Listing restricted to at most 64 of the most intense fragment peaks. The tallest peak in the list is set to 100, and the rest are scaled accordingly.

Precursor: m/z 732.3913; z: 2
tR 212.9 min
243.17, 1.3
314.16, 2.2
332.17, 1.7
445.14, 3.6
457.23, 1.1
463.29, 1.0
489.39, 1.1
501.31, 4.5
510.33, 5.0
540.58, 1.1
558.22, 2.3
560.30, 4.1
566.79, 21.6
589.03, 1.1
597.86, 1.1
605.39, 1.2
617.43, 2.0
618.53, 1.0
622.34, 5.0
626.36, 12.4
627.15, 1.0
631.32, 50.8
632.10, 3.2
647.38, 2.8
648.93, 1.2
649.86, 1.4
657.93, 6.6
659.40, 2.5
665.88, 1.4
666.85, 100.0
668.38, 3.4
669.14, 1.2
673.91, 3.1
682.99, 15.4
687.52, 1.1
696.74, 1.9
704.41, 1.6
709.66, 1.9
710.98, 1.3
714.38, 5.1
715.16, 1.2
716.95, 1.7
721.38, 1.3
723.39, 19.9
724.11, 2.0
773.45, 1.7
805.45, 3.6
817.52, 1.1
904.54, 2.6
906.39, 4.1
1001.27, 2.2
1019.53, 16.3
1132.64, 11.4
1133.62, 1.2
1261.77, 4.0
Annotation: y4 (445.14), y5 (558.22), y6 (659.40), y9 (904.54), b4 (560.30), b5 (647.38), b7 (805.45), b8 (906.39), b9 (1019.53), b10 (1132.64), b11 (1261.77), y3-H2O (314.16), prec-H2O(2+) (723.39), b10 13C (1133.62)
Suggested sequence: [TMT6plex]-DGSASGTTLLEAL
Match probability: 99%
PTMs: a TMT 6/10/11-plex tag on the N-terminus
Molecular formula: C59[13C]4H107N14[15N]O24
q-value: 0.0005
Cleavage: one end was not made by the enzyme

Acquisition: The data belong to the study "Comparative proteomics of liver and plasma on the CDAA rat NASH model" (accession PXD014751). Sample origin: Rattus norvegicus. Recorded for this sample: strain: Han Wistar (RjHan:WI); time: 12 weeks on diet; diet: CDAA and CSAA animals mixed in one TMT plex. Cleavage enzyme: trypsin. MS2 spectra: CID, acquired on Orbitrap Fusion Lumos. MS2 resolution: low (0.5 m/z tolerance).